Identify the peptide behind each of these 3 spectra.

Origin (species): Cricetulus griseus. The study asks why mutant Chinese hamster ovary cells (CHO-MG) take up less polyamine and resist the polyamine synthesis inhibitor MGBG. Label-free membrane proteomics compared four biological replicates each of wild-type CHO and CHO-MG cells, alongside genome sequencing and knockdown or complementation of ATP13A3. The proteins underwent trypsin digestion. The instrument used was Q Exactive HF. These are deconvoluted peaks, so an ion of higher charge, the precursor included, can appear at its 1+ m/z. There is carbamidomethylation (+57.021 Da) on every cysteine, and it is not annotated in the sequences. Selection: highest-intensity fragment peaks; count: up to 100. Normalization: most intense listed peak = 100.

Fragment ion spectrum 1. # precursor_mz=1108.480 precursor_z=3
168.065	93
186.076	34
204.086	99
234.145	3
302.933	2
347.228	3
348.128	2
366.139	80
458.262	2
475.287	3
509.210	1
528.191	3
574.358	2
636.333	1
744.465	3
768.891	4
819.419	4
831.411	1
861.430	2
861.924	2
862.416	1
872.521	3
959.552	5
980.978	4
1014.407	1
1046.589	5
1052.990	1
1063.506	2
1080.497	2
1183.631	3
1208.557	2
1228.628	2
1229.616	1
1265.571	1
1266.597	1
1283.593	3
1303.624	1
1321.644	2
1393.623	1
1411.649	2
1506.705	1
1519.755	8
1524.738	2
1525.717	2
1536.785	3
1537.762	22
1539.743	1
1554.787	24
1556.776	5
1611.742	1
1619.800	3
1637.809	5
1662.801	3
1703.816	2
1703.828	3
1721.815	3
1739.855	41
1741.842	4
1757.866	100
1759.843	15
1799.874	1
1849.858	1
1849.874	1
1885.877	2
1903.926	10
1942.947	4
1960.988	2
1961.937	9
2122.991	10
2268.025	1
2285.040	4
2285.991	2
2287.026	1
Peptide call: EAGN(HexNAc4Hex5Fuc1)HSSGAGLVQISK
Confidence: 90%
Also possible: nothing close
Cleavages seen: 9 of 15
Fragment annotation: y2 234.145; y3 347.228; y4 475.287; y5 574.358; y7 744.465; y9 872.521; y10 959.552; y11 1046.589; y12 1183.631; b5 509.210; b12 1080.497; b13 1208.557; b14 1321.644; y4-NH3 458.262; b14-H2O 1303.624; HexNAc-2H2O oxonium 168.065; HexNAc-H2O oxonium 186.076; HexNAc oxonium 204.086; HexHexNAc oxonium 366.139; Hex2HexNAc oxonium 528.191; Y2(2+) 980.978; Y0 1554.787; Y1 1757.866; Y1+Fuc 1903.926; Y3 2122.991; Y4 2285.040

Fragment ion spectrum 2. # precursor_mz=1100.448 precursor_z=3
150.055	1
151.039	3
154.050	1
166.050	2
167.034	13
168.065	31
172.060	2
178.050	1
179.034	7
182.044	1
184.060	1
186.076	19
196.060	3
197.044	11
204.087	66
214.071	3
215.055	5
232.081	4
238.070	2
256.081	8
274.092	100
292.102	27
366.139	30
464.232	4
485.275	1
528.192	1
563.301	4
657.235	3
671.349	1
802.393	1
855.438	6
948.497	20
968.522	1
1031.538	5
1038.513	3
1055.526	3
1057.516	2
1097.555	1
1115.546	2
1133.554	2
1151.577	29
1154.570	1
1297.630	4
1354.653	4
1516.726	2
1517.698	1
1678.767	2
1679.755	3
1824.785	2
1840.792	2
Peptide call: N(HexNAc4Hex5Fuc1NeuAc2)ATVVWMK
Confidence: 90%
Also possible: nothing close
Cleavages seen: 4 of 7
Fragment annotation: y3 464.232; y4 563.301; b5 485.275; b6 671.349; b7 802.393; HexNAc-2H2O oxonium 168.065; HexNAc-H2O oxonium 186.076; HexNAc oxonium 204.087; NeuAc-H2O oxonium 274.092; NeuAc oxonium 292.102; HexHexNAc oxonium 366.139; Hex2HexNAc oxonium 528.192; HexHexNAcNeuAc oxonium 657.235; Y0 948.497; Y1 1151.577; Y1+Fuc 1297.630; Y2 1354.653; Y3 1516.726; Y4 1678.767; Y5 1840.792

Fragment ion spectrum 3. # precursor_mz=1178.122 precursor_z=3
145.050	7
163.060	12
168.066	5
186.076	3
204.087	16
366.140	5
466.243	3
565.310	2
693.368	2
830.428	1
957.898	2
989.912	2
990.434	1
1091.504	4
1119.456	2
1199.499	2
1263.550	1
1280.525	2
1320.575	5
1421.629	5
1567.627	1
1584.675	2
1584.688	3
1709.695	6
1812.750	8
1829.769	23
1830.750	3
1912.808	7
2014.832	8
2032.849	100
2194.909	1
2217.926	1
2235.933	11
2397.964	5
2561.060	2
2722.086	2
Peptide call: MN(HexNAc2Hex8)YTGGDTCHQVYQR
Confidence: 90%
Also possible: nothing close
Cleavages seen: 9 of 14
Fragment annotation: y3 466.243; y4 565.310; y5 693.368; y6 830.428; y8 1091.504; y10 1263.550; y11 1320.575; y12 1421.629; y13 1584.688; HexNAc-2H2O oxonium 168.066; HexNAc-H2O oxonium 186.076; HexNAc oxonium 204.087; HexHexNAc oxonium 366.140; Y3(2+) 1199.499; Y4(2+) 1280.525; Y0 1829.769; Y1 2032.849; Y2 2235.933; Y3 2397.964; Y5 2722.086